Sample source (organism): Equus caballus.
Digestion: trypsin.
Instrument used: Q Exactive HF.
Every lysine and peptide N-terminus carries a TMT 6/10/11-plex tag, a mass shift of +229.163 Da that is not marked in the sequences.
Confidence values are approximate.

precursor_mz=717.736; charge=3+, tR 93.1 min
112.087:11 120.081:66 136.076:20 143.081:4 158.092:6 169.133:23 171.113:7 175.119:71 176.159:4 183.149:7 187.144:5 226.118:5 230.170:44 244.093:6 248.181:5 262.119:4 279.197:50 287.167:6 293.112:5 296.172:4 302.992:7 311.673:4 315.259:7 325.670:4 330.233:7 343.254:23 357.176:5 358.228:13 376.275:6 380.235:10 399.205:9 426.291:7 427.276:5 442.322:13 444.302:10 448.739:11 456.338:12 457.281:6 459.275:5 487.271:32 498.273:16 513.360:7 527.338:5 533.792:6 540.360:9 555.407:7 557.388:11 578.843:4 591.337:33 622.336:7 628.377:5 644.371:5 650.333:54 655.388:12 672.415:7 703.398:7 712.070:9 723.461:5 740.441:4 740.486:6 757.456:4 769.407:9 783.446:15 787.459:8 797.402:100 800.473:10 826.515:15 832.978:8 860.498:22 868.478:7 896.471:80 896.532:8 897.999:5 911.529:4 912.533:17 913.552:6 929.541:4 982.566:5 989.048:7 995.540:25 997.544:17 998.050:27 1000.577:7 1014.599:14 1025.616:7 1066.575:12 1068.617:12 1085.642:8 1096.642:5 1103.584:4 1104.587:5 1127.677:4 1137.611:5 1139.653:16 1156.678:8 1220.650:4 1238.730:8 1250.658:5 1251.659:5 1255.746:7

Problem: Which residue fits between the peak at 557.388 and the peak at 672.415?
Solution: The residue matching the gap of 115.027 is aspartate (D), residue mass 115.027.

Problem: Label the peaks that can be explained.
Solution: {"y1 +R": 175.12, "y3 +IR": 444.30, "y4 +I": 557.39, "y4++": 279.20, "y5 +D": 672.42, "y6 +Q": 800.47, "y7 +L": 913.55, "y7++": 457.28, "y8 +T": 1014.60, "y9 +A": 1085.64, "y10 +A": 1156.68, "y10++": 578.84, "y11 +V": 1255.75, "y11++": 628.38, "y14++ +YFV": 832.98, "b1 +Q": 358.23, "b2 +E": 487.27, "b3 +Y": 650.33, "b4 +F": 797.40, "b5 +V": 896.47, "b6 +V": 995.54, "b7 +A": 1066.58, "b8 +A": 1137.61, "b15++": 989.05, "y1-NH3": 158.09, "y3-H2O": 426.29, "y3-NH3": 427.28, "y4-NH3": 540.36, "y5-NH3": 655.39, "y6-NH3": 783.45, "y7-NH3": 896.53, "y9-NH3": 1068.62, "y10-NH3": 1139.65, "y11-NH3": 1238.73, "b9-H2O": 1220.65, "a1": 330.23, "a2": 459.28, "a3": 622.34, "a4": 769.41, "a5": 868.48, "precursor-NH3+++": 712.07, "internal AA": 143.08, "internal VA": 171.11, "internal QD": 244.09, "internal EY": 293.11, "internal LQD": 357.18, "imm R-NH3": 112.09, "imm F": 120.08, "imm Y": 136.08, "tag ion": 230.17}

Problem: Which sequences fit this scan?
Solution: QEYFVVAATLQDIIRR (confidence 99%)

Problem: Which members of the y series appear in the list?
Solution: y1, y3, y4, y5, y6, y7, y8, y9, y10, y11 and y14.

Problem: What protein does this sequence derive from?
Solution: Glycogen phosphorylase, muscle form (PYGM, P00489, Oryctolagus cuniculus), residues 296 to 311; number of other genes with the same peptide: 3.

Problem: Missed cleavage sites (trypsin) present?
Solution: Total missed: 1 (after R15).